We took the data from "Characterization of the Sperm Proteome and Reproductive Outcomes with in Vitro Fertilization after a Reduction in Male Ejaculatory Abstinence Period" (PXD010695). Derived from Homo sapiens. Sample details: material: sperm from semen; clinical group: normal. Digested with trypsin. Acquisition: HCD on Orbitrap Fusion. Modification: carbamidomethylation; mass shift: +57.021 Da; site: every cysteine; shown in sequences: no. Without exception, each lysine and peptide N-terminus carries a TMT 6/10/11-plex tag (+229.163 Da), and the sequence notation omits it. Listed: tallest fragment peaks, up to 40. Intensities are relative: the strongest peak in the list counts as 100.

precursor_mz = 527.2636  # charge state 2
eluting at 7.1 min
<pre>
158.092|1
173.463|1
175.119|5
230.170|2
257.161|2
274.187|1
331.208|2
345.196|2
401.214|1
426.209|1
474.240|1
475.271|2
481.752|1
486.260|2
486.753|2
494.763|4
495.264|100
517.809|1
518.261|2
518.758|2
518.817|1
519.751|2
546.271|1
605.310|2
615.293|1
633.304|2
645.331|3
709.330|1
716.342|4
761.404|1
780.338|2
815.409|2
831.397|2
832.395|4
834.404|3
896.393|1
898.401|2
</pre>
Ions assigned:
175.119 → y1 +R
274.187 → y2 +V
709.330 → y6
345.196 → b1 +D
546.271 → b3 +SN
633.304 → b4 +S
780.338 → b5 +M[Oxidation]
158.092 → y1-NH3
257.161 → y2-NH3
645.331 → y6-CH4SO
615.293 → b4-H2O
716.342 → b5-CH4SO
815.409 → b6-CH4SO
605.310 → a4
495.264 → p-CH4SO++
518.261 → p-H2O++
230.170 → cleaved tag
518.758 → p-H2O++ M+1
Proposed peptides: {"DSNSM[Oxidation]VR": "90%"}
Mods: oxidation on M5; Chemical formula: C38[13C]4H73N12[15N]O16S; Monoisotopic mass: 1052.5123 Da; Explained intensity: 79%; Backbone bonds with an ion: 5 of 6; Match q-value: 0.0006; From protein: Radial spoke head 14 homolog (RSPH14, Q9UHP6); Species: Homo sapiens; Order not shown by the fragments: S2-N3